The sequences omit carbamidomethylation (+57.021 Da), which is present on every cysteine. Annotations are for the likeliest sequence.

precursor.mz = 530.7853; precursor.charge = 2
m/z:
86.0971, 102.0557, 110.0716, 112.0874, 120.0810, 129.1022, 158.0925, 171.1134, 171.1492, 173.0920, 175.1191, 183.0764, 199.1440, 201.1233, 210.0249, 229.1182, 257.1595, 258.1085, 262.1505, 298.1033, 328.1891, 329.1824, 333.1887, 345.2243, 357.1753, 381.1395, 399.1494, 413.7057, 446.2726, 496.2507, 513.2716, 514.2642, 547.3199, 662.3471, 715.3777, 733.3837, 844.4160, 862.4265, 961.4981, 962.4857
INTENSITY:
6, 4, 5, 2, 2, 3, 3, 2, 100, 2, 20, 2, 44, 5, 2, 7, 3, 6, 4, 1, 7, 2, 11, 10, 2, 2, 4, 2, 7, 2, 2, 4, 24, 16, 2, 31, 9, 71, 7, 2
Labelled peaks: y1 at 175.1191 | y2 at 262.1505 | y3 at 333.1887 | y4 at 446.2726 | y5 at 547.3199 | y6 at 662.3471 | y7 at 733.3837 | y8 at 862.4265 | y9 at 961.4981 | b2 at 199.1440 | b3 at 328.1891 | y1-17 at 158.0925 | y7-18 at 715.3777 | y8-18 at 844.4160 | a2 at 171.1492 | VE-28 internal at 201.1233 | VE internal at 229.1182 | imm(L/I) at 86.0971 | imm(E) at 102.0557 | imm(R-17) at 112.0874
Proposed sequence: VVEADTLASR - confident
Formula: C44H77N13O17
Theoretical neutral mass: 1059.5560 Da
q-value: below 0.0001
Protein: Dihydroorotase (pyrC, Q0RF78)
Position in protein: 395-404
Protein's organism: Frankia alni

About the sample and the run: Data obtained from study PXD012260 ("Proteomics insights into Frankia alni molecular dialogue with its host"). The biological source of the sample is Frankia alni ACN14a. Sample conditions: strain: ACN14a. The digest was prepared with trypsin. Run on Q Exactive.